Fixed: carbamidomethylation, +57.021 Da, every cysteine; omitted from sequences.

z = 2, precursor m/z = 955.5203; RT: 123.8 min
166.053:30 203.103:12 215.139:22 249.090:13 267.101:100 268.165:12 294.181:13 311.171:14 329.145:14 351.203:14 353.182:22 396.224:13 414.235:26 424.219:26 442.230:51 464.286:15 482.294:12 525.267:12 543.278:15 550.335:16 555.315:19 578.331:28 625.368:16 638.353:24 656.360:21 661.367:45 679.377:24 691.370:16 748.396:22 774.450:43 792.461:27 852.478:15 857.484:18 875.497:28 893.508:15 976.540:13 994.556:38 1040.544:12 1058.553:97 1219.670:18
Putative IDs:
- EIAGAITPVPGGVGPLTITM(ox) 90%
Theoretical neutral mass: 1909.0231 Da; Backbone bonds with an ion: 8 of 19; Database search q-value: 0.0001; From protein: Bifunctional protein FolD (folD, Q99V34); Taxon: Staphylococcus aureus; Measured neutral mass: 1909.026 Da; Peptide ends: one end was not made by the enzyme
What each peak is:
166.053 30 y1
203.103 12 y2-CH4SO
215.139 22 a2
249.090 13 y2-H2O
267.101 100 y2
268.165 12 GPL internal
294.181 13 PVP internal
311.171 14 VPGG internal
329.145 14 ?
351.203 14 PVPG internal
353.182 22 b4-H2O
396.224 13 ?
414.235 26 a5
424.219 26 b5-H2O
442.230 51 b5
464.286 15 ?
482.294 12 ?
525.267 12 ?
543.278 15 ?
550.335 16 ?
555.315 19 b6
578.331 28 ?
625.368 16 ?
638.353 24 b7-H2O
656.360 21 b7
661.367 45 ?
679.377 24 ?
691.370 16 y6
748.396 22 y7
774.450 43 ?
792.461 27 ?
852.478 15 b9
857.484 18 ?
875.497 28 ?
893.508 15 ?
976.540 13 ?
994.556 38 y11-CH4SO
1040.544 12 y11-H2O
1058.553 97 y11
1219.670 18 b14

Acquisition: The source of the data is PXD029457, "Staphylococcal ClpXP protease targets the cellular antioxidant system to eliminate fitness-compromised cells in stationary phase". This one is from Staphylococcus aureus. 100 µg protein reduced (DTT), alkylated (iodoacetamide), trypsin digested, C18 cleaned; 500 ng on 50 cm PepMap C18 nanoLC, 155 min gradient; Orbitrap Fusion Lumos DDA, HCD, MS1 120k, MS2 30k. Digestion of the proteins employed trypsin. These spectra were measured on Orbitrap Fusion Lumos.